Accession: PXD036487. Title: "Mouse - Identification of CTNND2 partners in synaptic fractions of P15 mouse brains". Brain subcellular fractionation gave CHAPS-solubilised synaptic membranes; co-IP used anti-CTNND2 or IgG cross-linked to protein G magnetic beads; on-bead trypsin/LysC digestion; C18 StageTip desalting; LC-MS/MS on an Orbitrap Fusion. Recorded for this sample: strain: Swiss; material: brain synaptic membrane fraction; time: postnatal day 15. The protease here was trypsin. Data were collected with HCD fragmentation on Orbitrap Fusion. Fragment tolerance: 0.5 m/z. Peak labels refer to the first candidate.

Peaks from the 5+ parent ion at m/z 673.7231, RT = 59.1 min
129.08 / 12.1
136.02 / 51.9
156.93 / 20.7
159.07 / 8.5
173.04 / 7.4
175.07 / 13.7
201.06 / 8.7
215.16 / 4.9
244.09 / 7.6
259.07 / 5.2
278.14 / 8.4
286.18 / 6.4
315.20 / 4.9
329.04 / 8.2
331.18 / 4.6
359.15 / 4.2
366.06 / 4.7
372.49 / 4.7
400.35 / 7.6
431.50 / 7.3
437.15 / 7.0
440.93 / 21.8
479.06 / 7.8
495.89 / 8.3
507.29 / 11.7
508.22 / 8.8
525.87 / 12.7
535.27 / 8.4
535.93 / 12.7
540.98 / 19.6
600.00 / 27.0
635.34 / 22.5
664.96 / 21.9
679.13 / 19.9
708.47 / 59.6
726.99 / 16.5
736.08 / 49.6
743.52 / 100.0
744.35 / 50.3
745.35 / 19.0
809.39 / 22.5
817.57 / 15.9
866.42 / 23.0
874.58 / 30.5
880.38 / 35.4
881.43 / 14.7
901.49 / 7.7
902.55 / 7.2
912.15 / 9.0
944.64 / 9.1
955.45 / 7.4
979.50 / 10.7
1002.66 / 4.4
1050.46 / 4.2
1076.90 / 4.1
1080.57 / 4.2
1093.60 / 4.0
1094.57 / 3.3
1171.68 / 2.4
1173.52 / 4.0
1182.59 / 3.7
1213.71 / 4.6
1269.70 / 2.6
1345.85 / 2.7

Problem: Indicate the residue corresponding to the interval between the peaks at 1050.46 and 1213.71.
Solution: Here the gap is 163.25, a match for tyrosine (Y) with its residue mass of 163.06.

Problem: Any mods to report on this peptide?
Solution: No, none to report.

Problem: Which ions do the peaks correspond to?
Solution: {"y1 +R": 175.07, "y3 +VG": 331.18, "y7": 743.52, "y8 +H": 880.38, "y8++": 440.93, "y9 +V": 979.50, "y10 +A": 1050.46, "y10++": 525.87, "y11 +Y": 1213.71, "y12++ +D": 664.96, "y13++ +S": 708.47, "y15++ +MA": 809.39, "y16++ +N": 866.42, "b8": 955.45, "b9++ +N": 535.27, "b10++ +E": 600.00, "b11 +A": 1269.70, "b11++": 635.34, "b12++ +S": 679.13, "b13++ +N": 736.08, "b14++ +Y": 817.57, "b15++ +N": 874.58, "imm. Y": 136.02, "y7 iso1": 744.35, "y8 iso1": 881.43}

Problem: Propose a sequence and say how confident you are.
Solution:
  KERPISMINEASNYNMASDYAVHPMSPVGR (prob. 99%)

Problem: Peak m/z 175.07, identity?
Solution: Assignment for m/z 175.07: y1, i.e. the last residue (R), charge 1+.